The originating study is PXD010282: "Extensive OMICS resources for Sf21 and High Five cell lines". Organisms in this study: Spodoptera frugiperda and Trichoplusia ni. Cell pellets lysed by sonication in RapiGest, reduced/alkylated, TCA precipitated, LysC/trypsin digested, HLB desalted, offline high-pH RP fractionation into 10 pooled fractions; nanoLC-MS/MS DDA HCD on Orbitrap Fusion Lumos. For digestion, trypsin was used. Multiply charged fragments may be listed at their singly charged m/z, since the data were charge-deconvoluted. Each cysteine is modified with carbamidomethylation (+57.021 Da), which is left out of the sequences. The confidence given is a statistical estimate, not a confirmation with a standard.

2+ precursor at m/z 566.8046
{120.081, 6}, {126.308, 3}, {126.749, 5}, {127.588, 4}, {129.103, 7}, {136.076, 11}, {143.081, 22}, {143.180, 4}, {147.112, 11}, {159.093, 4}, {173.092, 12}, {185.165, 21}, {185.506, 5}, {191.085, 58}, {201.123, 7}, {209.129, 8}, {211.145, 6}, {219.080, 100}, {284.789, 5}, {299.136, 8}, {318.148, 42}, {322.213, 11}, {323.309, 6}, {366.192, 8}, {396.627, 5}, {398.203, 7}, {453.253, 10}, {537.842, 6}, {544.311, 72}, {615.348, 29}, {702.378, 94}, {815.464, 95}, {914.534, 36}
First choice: SMVLSAPSNVK, probability 99%
Mods: none | Theoretical neutral mass: 1131.5958 Da | Intensity explained: 78% | Bonds covered: 6 of 10 | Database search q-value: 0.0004 | Protein: Bestrophin homolog (LOC113508386, A0A7E5X1W5) | Position in protein: 387-397 | Organism: Trichoplusia ni | Measured neutral mass: 1131.595 Da | Residues whose order the peaks leave open: S1-M2, P7-V10
Assignments: 219.080 is b2, 815.464 is y8, 702.378 is y7, 544.311 is y5, 191.085 is a2, 318.148 is b3, 914.534 is y9, 615.348 is y6, 147.112 is y1, 299.136 is int. PSN, 398.203 is int. PSNV, 129.103 is y1-H2O, 201.123 is int. LS